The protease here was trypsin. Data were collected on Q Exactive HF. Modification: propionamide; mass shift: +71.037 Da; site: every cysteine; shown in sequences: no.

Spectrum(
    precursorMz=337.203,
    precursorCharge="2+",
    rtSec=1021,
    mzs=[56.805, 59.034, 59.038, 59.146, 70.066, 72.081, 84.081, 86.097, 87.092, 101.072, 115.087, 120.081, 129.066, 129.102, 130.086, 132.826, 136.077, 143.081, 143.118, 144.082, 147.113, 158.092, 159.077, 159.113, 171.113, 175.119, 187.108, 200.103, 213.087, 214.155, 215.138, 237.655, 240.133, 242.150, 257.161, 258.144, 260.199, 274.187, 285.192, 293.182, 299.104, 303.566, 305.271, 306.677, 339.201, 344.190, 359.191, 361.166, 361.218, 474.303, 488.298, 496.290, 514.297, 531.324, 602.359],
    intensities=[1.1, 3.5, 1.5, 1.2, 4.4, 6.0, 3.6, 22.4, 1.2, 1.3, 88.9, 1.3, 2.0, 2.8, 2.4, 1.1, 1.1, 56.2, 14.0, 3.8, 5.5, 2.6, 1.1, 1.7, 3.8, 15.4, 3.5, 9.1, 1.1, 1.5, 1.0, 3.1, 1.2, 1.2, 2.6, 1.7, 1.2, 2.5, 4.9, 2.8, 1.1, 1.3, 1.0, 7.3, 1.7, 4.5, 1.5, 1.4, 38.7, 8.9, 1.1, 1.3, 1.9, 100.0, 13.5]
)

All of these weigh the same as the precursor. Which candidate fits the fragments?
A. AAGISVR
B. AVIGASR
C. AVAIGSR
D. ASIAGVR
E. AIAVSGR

Best fit: A

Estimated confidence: 0.99
Marked peaks: y(5) = 531.32, a(2) = 115.09, b(2) = 143.08, y(3) = 361.22, imm(L/I) = 86.10, y(1) = 175.12, int(GI-CO) = 143.12, y(6) = 602.36, b(3) = 200.10, y(4) = 474.30, imm(V) = 72.08, y(3)-NH3 = 344.19, int(GI) = 171.11, int(SV) = 187.11, y(4)++ = 237.66, y(2)-NH3 = 257.16, y(1)-NH3 = 158.09, y(2) = 274.19, int(AG) = 129.07, y(5)-NH3 = 514.30, int(GIS) = 258.14, int(SV-CO) = 159.11, int(AG-CO) = 101.07, int(AGI) = 242.15, int(GIS-H2O) = 240.13